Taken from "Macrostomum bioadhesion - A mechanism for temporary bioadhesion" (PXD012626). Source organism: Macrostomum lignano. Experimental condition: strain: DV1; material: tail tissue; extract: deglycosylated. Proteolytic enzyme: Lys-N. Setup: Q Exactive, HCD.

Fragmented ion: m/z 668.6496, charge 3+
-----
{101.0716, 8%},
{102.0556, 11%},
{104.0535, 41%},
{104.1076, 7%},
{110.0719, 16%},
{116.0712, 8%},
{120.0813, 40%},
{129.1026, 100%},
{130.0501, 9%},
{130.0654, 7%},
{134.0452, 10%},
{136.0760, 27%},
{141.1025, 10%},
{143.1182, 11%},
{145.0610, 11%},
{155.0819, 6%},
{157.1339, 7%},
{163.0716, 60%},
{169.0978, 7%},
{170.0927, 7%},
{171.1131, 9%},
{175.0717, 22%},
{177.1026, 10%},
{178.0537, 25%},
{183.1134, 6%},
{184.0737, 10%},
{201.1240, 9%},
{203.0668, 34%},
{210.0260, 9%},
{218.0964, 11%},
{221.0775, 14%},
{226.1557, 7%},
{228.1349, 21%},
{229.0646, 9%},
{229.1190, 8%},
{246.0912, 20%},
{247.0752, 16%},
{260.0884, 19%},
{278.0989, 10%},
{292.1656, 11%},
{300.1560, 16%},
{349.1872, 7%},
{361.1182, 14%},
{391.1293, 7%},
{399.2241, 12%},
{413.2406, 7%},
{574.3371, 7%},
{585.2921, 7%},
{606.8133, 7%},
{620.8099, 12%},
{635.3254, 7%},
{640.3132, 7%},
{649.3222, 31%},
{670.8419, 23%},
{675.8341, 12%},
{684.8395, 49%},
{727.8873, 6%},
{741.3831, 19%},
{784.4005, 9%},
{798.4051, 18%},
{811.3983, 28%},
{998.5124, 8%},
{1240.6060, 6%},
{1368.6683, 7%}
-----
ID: KYGPKGYGFGGGAGALNMDSG [near certain]
Theoretical neutral mass: 2002.9207 Da
Precursor error: +3.1 ppm
Intensity explained: 56%
Bond coverage: 12 of 20
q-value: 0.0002
Measured neutral mass: 2002.927 Da
Residues whose order the peaks leave open: K1-Y2, P4-K5, G6-F9, S20-G21
Annotation: y2 163.0716, y3 278.0989, b2 292.1656, b3 349.1872, b5 574.3371, b9 998.5124, b12++ 585.2921, b13 1240.6060, b13++ 620.8099, b14++ 649.3222, b15 1368.6683, b15++ 684.8395, b16++ 741.3831, b17++ 798.4051, y2-H2O 145.0610, y3-H2O 260.0884, y4-H2O 391.1293, b14-H2O++ 640.3132, b15-H2O++ 675.8341, internal GP 155.0819, internal DS-CO 175.0717, internal DS 203.0668, internal NM-CO 218.0964, internal PK 226.1557, internal LN 228.1349, internal NM 246.0912, internal MD 247.0752, internal NMD 361.1182, Imm-M 104.0535, Imm-F 120.0813, Imm-Y 136.0760